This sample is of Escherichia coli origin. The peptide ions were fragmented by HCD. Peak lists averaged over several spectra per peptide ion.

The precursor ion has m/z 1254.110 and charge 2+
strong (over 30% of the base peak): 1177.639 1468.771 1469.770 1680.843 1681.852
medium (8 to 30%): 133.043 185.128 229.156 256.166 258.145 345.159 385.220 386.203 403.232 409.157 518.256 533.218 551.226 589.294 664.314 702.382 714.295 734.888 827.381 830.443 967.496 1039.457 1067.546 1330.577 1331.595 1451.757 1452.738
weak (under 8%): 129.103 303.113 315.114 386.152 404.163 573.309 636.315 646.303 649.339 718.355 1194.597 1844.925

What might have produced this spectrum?
IAAC(+57.02)TFYPDPGHPIHQLADQQK
Estimated confidence: 99%

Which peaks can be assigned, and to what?
129.103	y(1)-H2O
133.043	imm(C(cam))
185.128	b(2)
256.166	b(3)
258.145	y(2)-NH3
303.113	internal-AAC(+57.02)
385.220	y(3)-H2O
386.203	y(3)-NH3
403.232	y(3)
404.163	internal-AAC(+57.02)T
409.157	internal-C(+57.02)TF
518.256	y(4)
589.294	y(5)
636.315	a(6)
646.303	b(6)-H2O
649.339	y(11)-NH3++
664.314	b(6)
702.382	y(6)
734.888	y(13)++
827.381	b(7)
830.443	y(7)
967.496	y(8)
1039.457	b(9)
1177.639	y(10)
1330.577	b(12)
1331.595	b(12) M+1
1451.757	y(13)-NH3
1452.738	y(13)-NH3 M+1
1468.771	y(13)
1469.770	y(13) M+1
1680.843	y(15)
1681.852	y(15) M+1

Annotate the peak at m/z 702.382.
That peak, m/z 702.382, is y(6): the last 6 residues (LADQQK), charge 1+.